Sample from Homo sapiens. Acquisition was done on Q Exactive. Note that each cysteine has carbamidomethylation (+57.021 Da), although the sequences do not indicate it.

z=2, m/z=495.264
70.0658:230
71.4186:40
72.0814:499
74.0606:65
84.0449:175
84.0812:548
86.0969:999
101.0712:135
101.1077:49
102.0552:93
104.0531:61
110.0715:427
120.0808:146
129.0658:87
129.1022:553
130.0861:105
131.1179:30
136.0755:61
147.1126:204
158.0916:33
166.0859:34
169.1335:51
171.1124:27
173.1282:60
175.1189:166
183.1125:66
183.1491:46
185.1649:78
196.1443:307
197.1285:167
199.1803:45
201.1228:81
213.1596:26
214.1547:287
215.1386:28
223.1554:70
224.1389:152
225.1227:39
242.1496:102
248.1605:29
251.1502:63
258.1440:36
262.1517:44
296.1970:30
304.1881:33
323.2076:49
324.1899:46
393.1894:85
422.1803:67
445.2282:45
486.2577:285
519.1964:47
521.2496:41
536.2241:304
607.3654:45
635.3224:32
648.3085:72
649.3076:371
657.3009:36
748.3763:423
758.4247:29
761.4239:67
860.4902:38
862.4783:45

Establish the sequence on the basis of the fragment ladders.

The precursor's neutral mass is 988.513 Da, given m/z 495.264 and charge 2+.

Series: y; read from: C-terminus; start: water plus a proton (19.018):
y1 175.1189: +156.1011 = R
y2 262.1517: +87.0328 = S
y3 422.1803: +160.0286 = C(+57.02)
y4 536.2241: +114.0438 = N
y5 649.3076: +113.0835 = L/I
y6 748.3763: +99.0687 = V
How far from the last y ion to MH+? 241.14 = a gap that fits L/I + Q (order open)

These steps get as far as [241.14]VLNCSR, leaving the gaps open. Each L may be isoleucine.

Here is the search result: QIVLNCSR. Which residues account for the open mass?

241.14 Da is QI, whose residues add up to 241.143.
The peptide's calculated mass is 988.512 Da.

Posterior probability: 99%
Peak annotations: 175.1189 y1, 262.1517 y2, 422.1803 y3, 536.2241 y4, 649.3076 y5, 748.3763 y6, 242.1496 b2, 158.0916 y1-NH3, 519.1964 y4-NH3, 224.1389 b2-H2O, 225.1227 b2-NH3, 323.2076 b3-H2O, 324.1899 b3-NH3, 101.0712 a1, 214.1547 a2, 486.2577 precursor-H2O^2, 185.1649 internal-IV-CO, 213.1596 internal-IV, 72.0814 imm V, 84.0449 imm Q-NH3, 86.0969 imm L/I